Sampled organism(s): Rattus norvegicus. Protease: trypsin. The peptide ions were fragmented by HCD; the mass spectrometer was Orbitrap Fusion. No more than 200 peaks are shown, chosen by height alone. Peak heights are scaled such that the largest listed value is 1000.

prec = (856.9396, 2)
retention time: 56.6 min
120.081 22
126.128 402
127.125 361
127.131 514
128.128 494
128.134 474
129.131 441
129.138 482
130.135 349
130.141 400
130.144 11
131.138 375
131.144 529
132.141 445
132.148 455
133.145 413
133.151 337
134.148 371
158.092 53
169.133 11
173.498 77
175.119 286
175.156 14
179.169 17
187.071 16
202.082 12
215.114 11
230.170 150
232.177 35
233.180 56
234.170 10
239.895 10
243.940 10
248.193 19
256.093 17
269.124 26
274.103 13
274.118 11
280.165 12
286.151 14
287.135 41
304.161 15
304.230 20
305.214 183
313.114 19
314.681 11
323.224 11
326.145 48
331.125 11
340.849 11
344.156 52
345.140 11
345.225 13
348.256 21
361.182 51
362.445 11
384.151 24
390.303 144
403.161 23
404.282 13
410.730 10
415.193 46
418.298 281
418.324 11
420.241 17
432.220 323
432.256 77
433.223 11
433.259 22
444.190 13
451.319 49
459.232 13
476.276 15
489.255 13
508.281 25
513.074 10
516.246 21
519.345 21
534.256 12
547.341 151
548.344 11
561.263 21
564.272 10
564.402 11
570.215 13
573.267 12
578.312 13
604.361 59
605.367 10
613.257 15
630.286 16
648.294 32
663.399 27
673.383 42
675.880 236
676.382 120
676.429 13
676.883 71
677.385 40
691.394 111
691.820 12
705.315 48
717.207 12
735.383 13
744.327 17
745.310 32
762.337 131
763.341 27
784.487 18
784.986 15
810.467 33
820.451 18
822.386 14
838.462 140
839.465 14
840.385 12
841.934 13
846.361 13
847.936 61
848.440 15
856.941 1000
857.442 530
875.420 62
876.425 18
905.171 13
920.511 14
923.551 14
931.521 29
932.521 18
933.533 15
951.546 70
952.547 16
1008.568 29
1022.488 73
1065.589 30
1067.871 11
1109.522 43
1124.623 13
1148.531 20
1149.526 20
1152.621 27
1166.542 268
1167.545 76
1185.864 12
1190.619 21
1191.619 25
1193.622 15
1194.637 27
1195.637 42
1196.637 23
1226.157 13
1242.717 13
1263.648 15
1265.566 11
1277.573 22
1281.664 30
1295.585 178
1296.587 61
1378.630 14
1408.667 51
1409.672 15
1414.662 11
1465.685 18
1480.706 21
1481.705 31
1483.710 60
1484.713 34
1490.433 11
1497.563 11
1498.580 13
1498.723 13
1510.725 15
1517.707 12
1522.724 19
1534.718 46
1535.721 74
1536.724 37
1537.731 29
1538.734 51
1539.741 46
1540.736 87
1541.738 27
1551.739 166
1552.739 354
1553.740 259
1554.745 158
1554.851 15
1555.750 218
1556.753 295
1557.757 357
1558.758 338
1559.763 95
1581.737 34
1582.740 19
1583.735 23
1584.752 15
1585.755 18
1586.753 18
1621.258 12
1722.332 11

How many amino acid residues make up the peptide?
It has 14 residues.

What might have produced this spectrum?
1) [TMTpro]-LEGSFLGGSEAGER (firm, 99%)

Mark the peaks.
imm F 120.081; reporter 126.128; reporter 127.125; reporter 127.131; reporter 128.128; reporter 128.134; reporter 129.131; reporter 129.138; reporter 130.135; reporter 130.141; reporter 130.144; reporter 131.138; reporter 131.144; reporter 132.141; reporter 132.148; reporter 133.145; reporter 133.151; reporter 134.148; y1-NH3 158.092; y1 175.119; internal EG 187.071; internal GGS 202.082; internal EGS-H2O 256.093; internal EGS 274.103; y2-H2O 286.151; y2-NH3 287.135; y2 304.161; whole tag 305.214; internal GGSE 331.125; y3-NH3 344.156; internal GSEA 345.140; y3 361.182; a1 390.303; y4-NH3 415.193; b1 418.298; y4 432.220; y4 isotope 433.223; a2 519.345; b2 547.341; b2 isotope 548.344; y5 561.263; b3 604.361; b3 isotope 605.367; y6-H2O 630.286; y6 648.294; a4 663.399; b4-H2O 673.383; b4 691.394; y7 705.315; y8-H2O 744.327; y8-NH3 745.310; y8 762.337; y8 isotope 763.341; a5 810.467; b5-H2O 820.451; b5 838.462; b5 isotope 839.465; p-H2O++ 847.936; p-H2O++ isotope 848.440; p++ 856.941; p++ isotope 857.442; y9 875.420; y9 isotope 876.425; a6 923.551; b6 951.546; b6 isotope 952.547; b7 1008.568; y10 1022.488; b8 1065.589; y11 1109.522; a9 1124.623; y12-H2O 1148.531; y12-H2O isotope 1149.526; b9 1152.621; y12 1166.542; y12 isotope 1167.545; b10-H2O 1263.648; y13-H2O 1277.573; b10 1281.664; y13 1295.585; y13 isotope 1296.587

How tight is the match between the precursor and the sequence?
The expected m/z is 856.9424, making the error -3.2 ppm.